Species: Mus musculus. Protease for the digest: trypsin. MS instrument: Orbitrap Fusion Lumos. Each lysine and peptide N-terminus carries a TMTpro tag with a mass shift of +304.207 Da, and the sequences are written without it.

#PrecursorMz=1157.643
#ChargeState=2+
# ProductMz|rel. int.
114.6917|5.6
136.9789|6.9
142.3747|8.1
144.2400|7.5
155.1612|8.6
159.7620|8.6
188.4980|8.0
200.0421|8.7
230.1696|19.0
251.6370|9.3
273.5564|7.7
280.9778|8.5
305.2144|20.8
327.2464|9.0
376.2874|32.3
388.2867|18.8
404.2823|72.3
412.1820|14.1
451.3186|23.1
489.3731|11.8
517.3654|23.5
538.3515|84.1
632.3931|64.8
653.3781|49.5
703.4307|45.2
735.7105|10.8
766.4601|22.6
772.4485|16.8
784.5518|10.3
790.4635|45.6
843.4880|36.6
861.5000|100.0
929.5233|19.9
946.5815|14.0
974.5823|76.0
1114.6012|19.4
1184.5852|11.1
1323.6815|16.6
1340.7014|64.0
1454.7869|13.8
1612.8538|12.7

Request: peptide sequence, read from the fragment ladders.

The precursor at m/z 1157.643 with charge 2+ has a neutral mass of 2313.271 Da.

Take water plus a proton (19.018) as the start and read the y series from the C-terminus:
y1 451.3186: +432.3008 = K(+304.21)
y2 538.3515: +87.0329 = S
y3 653.3781: +115.0266 = D
y4 766.4601: +113.0820 = L/I
y5 929.5233: +163.0632 = Y
y7 1114.6012: +185.0779 = a gap that may be A + N, or G + Q (this step gives no order)
y9 1340.7014: +226.1002 = a gap that may be E + P (this step gives no order)
MH+ exceeds the last y ion by 973.58, corresponding to residues not identified by this step

b ladder from the N-terminus, baseline proton = 1.007:
b1 404.2823: +403.2750 = V with the terminal +304.21
b2 517.3654: +113.0831 = L/I
b3 632.3931: +115.0277 = possibly D
b4 703.4307: +71.0376 = A
b5 790.4635: +87.0328 = S
b6 861.5000: +71.0365 = A
b7 974.5823: +113.0823 = L/I

So far the sequence reads VL[gap 115.0277]ASAL[gap 226.1002][gap 185.0779]YLDSK, with masses in place of the unread parts. I and L are not distinguished.

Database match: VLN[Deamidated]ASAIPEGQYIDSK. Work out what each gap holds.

N[Deamidated] weighs 115.027, for the gap of 115.0277.
PE weighs 226.095, for the gap of 226.1002.
GQ weighs 185.080, for the gap of 185.0779.
Its calculated mass is 2313.271 Da, and the precursor gives 2313.271.

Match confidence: 99%
Identified fragments:
- whole tag, 305.2144
- a1, 376.2874
- b1, 404.2823
- PEGQ internal, 412.1820
- y1, 451.3186
- a2, 489.3731
- b2, 517.3654
- y2, 538.3515
- b3, 632.3931
- y3, 653.3781
- b4, 703.4307
- y4, 766.4601
- b5-H2O, 772.4485
- b5, 790.4635
- b6-H2O, 843.4880
- b6, 861.5000
- y5, 929.5233
- a7, 946.5815
- b7, 974.5823
- y7, 1114.6012
- y9-NH3, 1323.6815
- y9, 1340.7014